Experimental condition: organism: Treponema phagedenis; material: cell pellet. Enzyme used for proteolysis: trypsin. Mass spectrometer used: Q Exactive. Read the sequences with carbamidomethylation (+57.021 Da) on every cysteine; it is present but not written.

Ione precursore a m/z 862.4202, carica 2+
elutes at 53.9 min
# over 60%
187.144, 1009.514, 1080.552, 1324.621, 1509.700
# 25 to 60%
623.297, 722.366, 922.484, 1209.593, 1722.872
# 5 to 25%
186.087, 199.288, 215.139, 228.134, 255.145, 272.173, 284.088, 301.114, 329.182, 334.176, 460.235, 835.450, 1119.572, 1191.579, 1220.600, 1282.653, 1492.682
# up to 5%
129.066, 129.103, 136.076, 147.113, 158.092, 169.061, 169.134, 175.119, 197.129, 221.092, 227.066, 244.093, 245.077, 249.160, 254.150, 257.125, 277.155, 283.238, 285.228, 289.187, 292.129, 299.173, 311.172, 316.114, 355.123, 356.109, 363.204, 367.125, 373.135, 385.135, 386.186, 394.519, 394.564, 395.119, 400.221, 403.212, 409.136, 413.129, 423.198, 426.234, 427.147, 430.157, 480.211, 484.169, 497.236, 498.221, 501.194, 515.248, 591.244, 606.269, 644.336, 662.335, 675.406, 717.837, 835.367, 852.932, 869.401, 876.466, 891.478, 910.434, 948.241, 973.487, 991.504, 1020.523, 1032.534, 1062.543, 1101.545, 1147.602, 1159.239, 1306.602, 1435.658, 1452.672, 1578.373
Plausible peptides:
1. TIGQDEASSIVYGMPR (99%)
Precursor error: +0.7 ppm; Cleavages seen: 13 of 15; Protein match: Protein-glutamate methylesterase/protein-glutamine glutaminase (cheB, A0A0B7GRT4); Location: 332-347; Precursor neutral mass: 1722.826 Da
Peak labels: imm Y 136.076, y1-NH3 158.092, y1 175.119, internal-GQ 186.087, a2 187.144, b2-H2O 197.129, b2 215.139, internal-YG 221.092, internal-DE-H2O 227.066, internal-QD 244.093, internal-DE 245.077, b3-H2O 254.150, y2-NH3 255.145, y2 272.173, internal-IGQ 299.173, internal-GQD 301.114, internal-DEA 316.114, internal-QDE-H2O 355.123, internal-QDE 373.135, y3-NH3 386.186, b4 400.221, y3 403.212, internal-GQDE 430.157, y4 460.235, b5-H2O 497.236, b5-NH3 498.221, b5 515.248, y5-NH3 606.269, y5 623.297, y13-H2O++ 717.837, y6 722.366, y7 835.450, y8 922.484, y9-H2O 991.504, y9 1009.514, y10-H2O 1062.543, y10 1080.552, b11 1101.545, y11-H2O 1191.579, y11 1209.593, y12-H2O 1306.602, y12 1324.621, b14 1452.672, y14-NH3 1492.682, y14 1509.700